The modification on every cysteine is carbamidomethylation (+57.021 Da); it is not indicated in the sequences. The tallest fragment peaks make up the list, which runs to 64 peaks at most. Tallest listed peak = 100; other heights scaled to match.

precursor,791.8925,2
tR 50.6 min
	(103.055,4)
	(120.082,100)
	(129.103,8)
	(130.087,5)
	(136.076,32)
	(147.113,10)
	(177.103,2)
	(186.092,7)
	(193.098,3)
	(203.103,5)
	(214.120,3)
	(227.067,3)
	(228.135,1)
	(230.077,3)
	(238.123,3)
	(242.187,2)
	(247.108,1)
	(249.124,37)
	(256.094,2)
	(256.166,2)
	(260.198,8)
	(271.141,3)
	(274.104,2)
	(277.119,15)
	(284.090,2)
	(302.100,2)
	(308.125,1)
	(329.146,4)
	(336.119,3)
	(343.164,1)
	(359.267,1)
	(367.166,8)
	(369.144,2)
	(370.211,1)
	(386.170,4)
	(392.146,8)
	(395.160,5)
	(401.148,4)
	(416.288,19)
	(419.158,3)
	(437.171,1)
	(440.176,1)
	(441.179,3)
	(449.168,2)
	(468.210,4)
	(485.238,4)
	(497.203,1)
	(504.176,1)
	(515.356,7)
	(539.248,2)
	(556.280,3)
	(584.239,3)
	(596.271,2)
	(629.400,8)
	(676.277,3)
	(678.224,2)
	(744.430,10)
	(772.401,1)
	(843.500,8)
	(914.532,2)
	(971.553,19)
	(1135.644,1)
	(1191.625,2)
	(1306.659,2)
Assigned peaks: y1 (147.113), y2 (260.198), y3 (359.267), y4 (416.288), y5 (515.356), y6 (629.400), y7 (744.430), y8 (843.500), y9 (914.532), y10 (971.553), y13 (1306.659), b2 (277.119), b3 (392.146), b4 (449.168), y1-H2O (129.103), y1-NH3 (130.087), y2-H2O (242.187), a2 (249.124), internal NV (214.120), internal GAV (228.135), internal N[Deamidated]N (230.077), internal VGV (256.166), internal NVG (271.141), internal EDG-H2O (284.090), internal EDG (302.100), internal VN[Deamidated]N (329.146), internal DGY (336.119), internal GAVN[Deamidated] (343.164), internal NVGV (370.211), internal N[Deamidated]NVG (386.170), Imm-F (120.082), Imm-Y (136.076)
Assignment: FEDGYGAVN[Deamidated]NVGVIK
Posterior probability: 0.95
Theoretical neutral mass: 1581.7675 Da | Mass error: +1.9 ppm | Matched intensity: 79% | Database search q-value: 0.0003 | Order not fixed by the main ion series: F1-E2

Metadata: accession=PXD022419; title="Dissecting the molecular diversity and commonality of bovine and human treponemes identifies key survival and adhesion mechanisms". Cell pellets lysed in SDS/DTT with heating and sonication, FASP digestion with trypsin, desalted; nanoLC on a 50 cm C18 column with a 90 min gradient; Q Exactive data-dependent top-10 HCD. Experimental condition: material: cell pellet. Peptides were produced with trypsin as the protease. The peptides were measured on Q Exactive.